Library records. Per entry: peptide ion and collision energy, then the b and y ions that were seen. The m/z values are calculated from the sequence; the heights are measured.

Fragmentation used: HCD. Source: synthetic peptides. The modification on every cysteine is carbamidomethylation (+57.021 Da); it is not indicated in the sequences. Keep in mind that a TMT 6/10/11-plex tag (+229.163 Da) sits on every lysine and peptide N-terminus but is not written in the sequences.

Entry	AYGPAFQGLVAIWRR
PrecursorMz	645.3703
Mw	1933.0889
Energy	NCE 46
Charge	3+
#m/e	RelativeIntensity	Ion
175.119	5400	y1
301.207	3601	b1
315.695	100	y4^2
331.220	200	y2
351.214	300	y5^2
400.748	300	y6^2
464.271	3101	b2
485.801	100	y8^2
517.299	400	y3
521.292	10000	b3
549.830	100	y9^2
618.345	900	b4
623.364	300	y10^2
630.383	200	y4
689.382	7900	b5
701.421	600	y5
707.409	300	y12^2
735.920	300	y13^2
800.489	400	y6
817.452	100	y14^2
836.450	1400	b6
964.509	400	b7
970.594	400	y8
1021.530	700	b8
1098.653	100	y9
1134.615	100	b9

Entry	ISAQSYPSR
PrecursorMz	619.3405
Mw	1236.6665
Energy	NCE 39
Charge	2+
#m/e	RelativeIntensity	Ion
175.119	4299	y1
262.151	10000	y2
343.254	1700	b1
359.204	1400	y3
430.286	1200	b2
448.217	400	y8^2
501.323	1300	b3
522.267	600	y4
609.299	700	y5
629.382	1600	b4
716.414	2700	b5
737.358	500	y6
808.395	900	y7
879.477	1899	b6
895.427	2900	y8
1063.562	800	b8

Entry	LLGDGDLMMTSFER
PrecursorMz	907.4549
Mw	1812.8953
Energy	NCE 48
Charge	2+
#m/e	RelativeIntensity	Ion
175.119	7598	y1
304.162	900	y2
343.254	7700	b1
451.230	900	y3
456.338	2400	b2
513.360	900	b3
538.262	1300	y4
628.387	2800	b4
639.310	600	y5
685.408	700	b5
770.350	400	y6
800.435	10000	b6
901.391	400	y7
913.519	2500	b7
1014.475	1500	y8
1044.560	700	b8
1186.523	800	y10

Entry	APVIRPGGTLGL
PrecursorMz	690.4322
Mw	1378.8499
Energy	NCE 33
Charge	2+
#m/e	RelativeIntensity	Ion
189.123	300	y2
301.207	10000	b1
302.207	900	y3
398.260	100	b2
460.798	100	b7^2
489.308	200	b8^2
497.328	500	b3
539.832	400	b9^2
540.332	400	y11^2
596.374	900	b10^2
610.413	700	b4
614.351	1300	y7
624.885	1000	b11^2
766.514	500	b5
770.452	200	y8
883.536	300	y9
982.604	200	y10
1079.657	7798	y11

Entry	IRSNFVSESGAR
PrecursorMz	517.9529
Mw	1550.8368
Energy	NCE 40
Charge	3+
#m/e	RelativeIntensity	Ion
175.119	6401	y1
246.156	400	y2
250.181	1200	b2^2
293.697	300	b3^2
303.178	1000	y3
343.254	1300	b1
350.719	1700	b4^2
390.210	5698	y4
424.253	1801	b5^2
473.787	1600	b6^2
499.355	200	b2
517.303	1899	b7^2
519.252	1600	y5
581.825	3101	b8^2
586.387	300	b3
605.302	300	y11^2
606.284	10000	y6
625.341	1500	b9^2
653.851	1801	b10^2
689.370	1300	b11^2
700.430	500	b4
705.353	3101	y7
847.499	800	b5
852.421	1000	y8
946.567	400	b6
966.464	700	y9
1033.599	200	b7
1053.496	1300	y10
1162.642	100	b8